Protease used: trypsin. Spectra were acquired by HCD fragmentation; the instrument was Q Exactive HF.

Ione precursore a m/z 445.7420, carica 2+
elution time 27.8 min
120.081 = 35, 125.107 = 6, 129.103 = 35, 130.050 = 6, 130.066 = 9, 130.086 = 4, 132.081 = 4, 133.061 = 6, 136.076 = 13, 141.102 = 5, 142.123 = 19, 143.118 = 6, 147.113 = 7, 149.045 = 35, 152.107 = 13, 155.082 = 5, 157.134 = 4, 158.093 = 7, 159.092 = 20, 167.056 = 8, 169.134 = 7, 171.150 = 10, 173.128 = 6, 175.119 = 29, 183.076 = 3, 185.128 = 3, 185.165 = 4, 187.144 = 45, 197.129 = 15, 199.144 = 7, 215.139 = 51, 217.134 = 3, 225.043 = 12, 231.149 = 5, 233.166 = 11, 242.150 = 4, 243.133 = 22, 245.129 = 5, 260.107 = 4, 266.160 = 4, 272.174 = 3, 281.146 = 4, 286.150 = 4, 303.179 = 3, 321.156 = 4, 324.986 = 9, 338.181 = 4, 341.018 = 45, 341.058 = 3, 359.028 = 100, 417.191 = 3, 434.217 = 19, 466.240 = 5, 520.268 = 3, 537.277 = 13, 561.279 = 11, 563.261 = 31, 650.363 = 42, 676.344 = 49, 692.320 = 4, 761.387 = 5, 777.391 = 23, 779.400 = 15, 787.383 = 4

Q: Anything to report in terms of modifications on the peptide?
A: No modification to report.

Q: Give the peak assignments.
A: y1 +R 175.12 | y2 +Q 303.18 | y3 +M 434.22 | y4 +E 563.26 | y5 +L 676.34 | y6 +T 777.39 | b2 +LT 215.14 | y1-NH3 158.09 | y2-NH3 286.15 | y3-NH3 417.19 | b2-H2O 197.13 | a2 187.14

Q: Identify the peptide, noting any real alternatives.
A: LTLEMQR
P(correct): 99%

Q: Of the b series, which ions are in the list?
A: b2.

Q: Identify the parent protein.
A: Proline dehydrogenase 1, mitochondrial (Prodh, Q9WU79), residues 392 to 398.

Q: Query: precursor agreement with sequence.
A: The calculated m/z comes out at 445.7418, for an error of +0.3 ppm.